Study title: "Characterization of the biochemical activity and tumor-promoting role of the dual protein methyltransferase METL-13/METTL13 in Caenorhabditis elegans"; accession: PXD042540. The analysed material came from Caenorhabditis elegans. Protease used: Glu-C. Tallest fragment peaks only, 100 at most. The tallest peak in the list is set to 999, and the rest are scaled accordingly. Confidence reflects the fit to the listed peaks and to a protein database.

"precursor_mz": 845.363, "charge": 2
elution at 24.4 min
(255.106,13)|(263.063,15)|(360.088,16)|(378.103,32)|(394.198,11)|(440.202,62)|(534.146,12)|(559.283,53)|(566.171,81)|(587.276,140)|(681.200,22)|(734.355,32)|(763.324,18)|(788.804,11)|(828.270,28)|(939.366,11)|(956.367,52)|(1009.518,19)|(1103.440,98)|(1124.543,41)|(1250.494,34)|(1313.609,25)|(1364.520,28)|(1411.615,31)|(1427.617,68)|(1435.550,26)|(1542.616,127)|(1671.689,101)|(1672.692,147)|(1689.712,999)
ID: [Delta:H(2)C(2)]-IDANFFKFDGMDDE
Chance of being right: 80%
Next best: none in contention
Fragment assignments: 559.283 a5+ | 566.171 y5+ | 587.276 b5+ | 681.200 y6+ | 734.355 b6+ | 763.324 b13-NH3++ | 828.270 y7+ | 956.367 y8+ | 1009.518 b8+ | 1103.440 y9+ | 1124.543 b9+ | 1250.494 y10+ | 1364.520 y11+ | 1427.617 b12+ | 1689.712 p+